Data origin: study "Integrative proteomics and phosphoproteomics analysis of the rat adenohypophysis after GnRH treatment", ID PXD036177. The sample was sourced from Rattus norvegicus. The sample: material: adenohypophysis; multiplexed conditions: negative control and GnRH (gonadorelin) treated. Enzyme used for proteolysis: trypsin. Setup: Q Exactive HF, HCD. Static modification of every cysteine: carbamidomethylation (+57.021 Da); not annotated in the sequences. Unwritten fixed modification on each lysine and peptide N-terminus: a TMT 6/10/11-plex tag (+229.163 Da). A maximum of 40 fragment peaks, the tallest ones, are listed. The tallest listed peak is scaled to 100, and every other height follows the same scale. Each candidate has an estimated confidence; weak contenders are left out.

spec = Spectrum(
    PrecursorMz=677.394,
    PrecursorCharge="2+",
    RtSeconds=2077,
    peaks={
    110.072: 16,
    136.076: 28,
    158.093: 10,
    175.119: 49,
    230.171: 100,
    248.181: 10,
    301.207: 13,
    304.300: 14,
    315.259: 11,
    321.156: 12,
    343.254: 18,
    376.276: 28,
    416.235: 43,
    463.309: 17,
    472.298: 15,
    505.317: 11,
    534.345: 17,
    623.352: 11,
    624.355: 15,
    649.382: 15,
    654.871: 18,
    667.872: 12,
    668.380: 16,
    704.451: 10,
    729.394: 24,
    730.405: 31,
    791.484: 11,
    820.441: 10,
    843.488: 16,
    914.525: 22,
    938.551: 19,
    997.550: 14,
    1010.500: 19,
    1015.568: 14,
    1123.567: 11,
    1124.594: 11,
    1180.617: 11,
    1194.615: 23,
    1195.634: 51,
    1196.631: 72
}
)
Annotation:
- 230.171: tag ion
- 416.235: b2
- 376.276: y1
- 938.551: y7
- 463.309: y2
- 534.345: y3
- 301.207: b1
- 791.484: y6
- 704.451: y5
- 820.441: b6
Match: ADFSGIASK
Certainty: confident
Other contenders: none close
PTMs: only the fixed ones | Chemical formula: C55[13C]8H102N12[15N]2O18 | Calculated monoisotopic mass: 1352.7706 Da | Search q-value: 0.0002